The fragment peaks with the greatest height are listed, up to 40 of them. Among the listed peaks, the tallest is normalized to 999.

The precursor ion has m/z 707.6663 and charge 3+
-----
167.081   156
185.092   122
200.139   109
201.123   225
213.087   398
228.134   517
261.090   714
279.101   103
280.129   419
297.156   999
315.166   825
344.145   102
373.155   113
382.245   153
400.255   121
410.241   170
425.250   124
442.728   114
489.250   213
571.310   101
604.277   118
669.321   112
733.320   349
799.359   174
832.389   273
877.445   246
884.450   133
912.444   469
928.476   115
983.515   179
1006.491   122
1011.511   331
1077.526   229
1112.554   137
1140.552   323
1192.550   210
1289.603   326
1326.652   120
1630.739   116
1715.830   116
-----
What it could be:
1. M(ox)NKVDEVPDAETRELVEM, probability 0.99
Chemical formula: C87H145N23O34S2 | Calculated mass: 2119.9766 Da | Bond coverage: 10 of 17 | Neutral mass: 2119.977 Da
Assigned peaks: 261.090 = y2-H2O | 733.320 = b6 | 1289.603 = y11 | 832.389 = b7 | 877.445 = y7 | 1077.526 = y9 | 489.250 = b4 | 1192.550 = y10 | 425.250 = b4-CH4SO | 1006.491 = y8 | 604.277 = b5 | 1630.739 = b14 | 373.155 = b3-NH3 | 669.321 = b6-CH4SO | 279.101 = y2 | 344.145 = int(VDE)

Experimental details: Derived from Caenorhabditis elegans. Digestion protease: chymotrypsin.